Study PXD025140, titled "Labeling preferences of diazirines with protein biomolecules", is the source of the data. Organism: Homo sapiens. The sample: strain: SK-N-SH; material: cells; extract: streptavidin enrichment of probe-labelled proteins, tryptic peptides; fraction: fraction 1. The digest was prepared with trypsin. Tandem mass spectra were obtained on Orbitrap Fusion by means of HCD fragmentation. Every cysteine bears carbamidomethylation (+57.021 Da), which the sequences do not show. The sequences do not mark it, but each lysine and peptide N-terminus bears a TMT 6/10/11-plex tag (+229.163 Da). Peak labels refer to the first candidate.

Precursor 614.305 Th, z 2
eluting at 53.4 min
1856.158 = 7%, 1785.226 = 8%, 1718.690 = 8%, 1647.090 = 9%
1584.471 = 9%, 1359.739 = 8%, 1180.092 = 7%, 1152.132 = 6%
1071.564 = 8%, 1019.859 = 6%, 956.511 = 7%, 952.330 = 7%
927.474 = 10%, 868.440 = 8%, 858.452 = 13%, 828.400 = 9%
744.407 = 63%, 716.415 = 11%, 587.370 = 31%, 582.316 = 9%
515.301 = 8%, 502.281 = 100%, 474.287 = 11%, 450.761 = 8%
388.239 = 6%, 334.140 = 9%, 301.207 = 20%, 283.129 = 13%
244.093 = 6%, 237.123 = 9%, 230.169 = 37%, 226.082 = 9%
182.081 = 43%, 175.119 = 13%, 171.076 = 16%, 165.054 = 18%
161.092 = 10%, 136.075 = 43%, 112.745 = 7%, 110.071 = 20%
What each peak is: 182.081 (y1 +Y), 283.129 (y2 +T), 301.207 (b1 +A), 388.239 (b2 +S), 502.281 (b3 +N), 744.407 (b5 +LE), 858.452 (b6 +N), 927.474 (b7-H2O), 474.287 (a3), 716.415 (a5), 226.082 (int(EN-H2O)), 244.093 (int(EN)), 136.075 (immonium Y), 230.169 (intact tag)
Match: ASNLENSTY
Confidence: confident, 99%
Other possibilities: none
Calculated monoisotopic mass: 1226.5982 Da | Protein: Coatomer subunit alpha (COPA, P53621) | Observed mass: 1226.595 Da | Residues the ladder does not order: L4-E5